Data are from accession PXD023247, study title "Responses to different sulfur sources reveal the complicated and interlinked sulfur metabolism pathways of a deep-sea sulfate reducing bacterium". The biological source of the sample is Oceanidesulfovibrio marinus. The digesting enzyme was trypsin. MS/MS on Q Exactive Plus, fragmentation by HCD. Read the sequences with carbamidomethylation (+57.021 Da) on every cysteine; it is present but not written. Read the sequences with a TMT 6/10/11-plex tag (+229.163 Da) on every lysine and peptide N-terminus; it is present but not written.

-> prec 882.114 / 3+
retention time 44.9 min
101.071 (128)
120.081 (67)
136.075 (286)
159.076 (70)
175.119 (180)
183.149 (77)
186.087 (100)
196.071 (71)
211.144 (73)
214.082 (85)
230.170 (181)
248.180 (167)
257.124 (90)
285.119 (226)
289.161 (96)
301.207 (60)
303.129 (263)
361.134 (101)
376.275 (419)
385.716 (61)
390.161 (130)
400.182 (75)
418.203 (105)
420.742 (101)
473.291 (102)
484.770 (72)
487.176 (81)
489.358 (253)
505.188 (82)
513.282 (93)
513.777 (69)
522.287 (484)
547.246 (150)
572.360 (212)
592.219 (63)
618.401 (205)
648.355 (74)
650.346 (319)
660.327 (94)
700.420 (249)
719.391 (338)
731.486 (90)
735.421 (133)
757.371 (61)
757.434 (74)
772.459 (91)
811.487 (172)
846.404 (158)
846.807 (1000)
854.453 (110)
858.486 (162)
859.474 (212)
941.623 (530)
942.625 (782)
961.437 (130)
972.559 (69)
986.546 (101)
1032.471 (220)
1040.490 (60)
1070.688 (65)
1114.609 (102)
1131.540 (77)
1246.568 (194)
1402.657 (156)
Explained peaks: 175.119 = y(1), 289.161 = y(2), 418.203 = y(3), 547.246 = y(4), 660.327 = y(5), 846.404 = y(6), 961.437 = y(7), 1032.471 = y(8), 1131.540 = y(9), 1246.568 = y(10), 1402.657 = y(12), 301.207 = b(1), 473.291 = b(3), 572.360 = b(4), 700.420 = b(5), 757.434 = b(6), 858.486 = b(7), 986.546 = b(8), 1114.609 = b(10), 257.124 = QGA internal, 400.182 = QGVD internal, 101.071 = imm(Q), 230.170 = intact tag
Call: AATVQGTQGAQGVDVADWLEENR
Estimated confidence: 99%
Formula: C109[13C]4H179N32[15N]O40 | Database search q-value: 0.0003 | Source protein: 5-methyltetrahydropteroyltriglutamate--homocysteine methyltransferase (metE, A0ABX6NJU3) | Position in protein: 359-381 | Precursor neutral mass: 2643.320 Da | Termini: one end was not made by the enzyme | Residues the ladder does not order: A2-T3, G9-A10, G12-V13